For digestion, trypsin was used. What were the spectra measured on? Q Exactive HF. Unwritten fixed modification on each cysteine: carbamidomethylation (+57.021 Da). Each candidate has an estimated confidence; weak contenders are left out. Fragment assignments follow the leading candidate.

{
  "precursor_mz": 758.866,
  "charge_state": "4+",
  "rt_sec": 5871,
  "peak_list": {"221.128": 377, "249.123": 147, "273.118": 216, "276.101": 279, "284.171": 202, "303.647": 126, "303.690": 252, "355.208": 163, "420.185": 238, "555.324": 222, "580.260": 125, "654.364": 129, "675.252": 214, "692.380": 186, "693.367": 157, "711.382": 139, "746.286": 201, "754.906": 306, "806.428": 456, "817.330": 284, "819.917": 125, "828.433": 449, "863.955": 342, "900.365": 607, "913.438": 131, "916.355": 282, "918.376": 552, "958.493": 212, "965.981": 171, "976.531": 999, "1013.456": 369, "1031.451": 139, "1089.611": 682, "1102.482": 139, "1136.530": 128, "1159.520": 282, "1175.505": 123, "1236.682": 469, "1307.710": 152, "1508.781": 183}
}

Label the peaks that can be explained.
int. SNA = 273.118 | int. AGM(ox) = 276.101 | y2 = 284.171 | y3 = 355.208 | int. AFSN = 420.185 | y5 = 555.324 | b11^2 = 580.260 | y12^2 = 654.364 | b5 = 675.252 | y6 = 692.380 | y13^2 = 711.382 | b6 = 746.286 | y14^2 = 754.906 | y7 = 806.428 | b7 = 817.330 | y15-17^2 = 819.917 | y15^2 = 828.433 | y16^2 = 863.955 | b8-18 = 900.365 | b8 = 918.376 | y18^2 = 965.981 | y9 = 976.531 | b9-18 = 1013.456 | b9 = 1031.451 | y10 = 1089.611 | b10 = 1102.482 | b11 = 1159.520 | y11 = 1236.682 | y12 = 1307.710 | y14 = 1508.781

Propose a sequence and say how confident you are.
ENMHYAATLAGM(ox)AFSNAFLGINHSLAHK
Reliability: very strong
Alternative assignments: none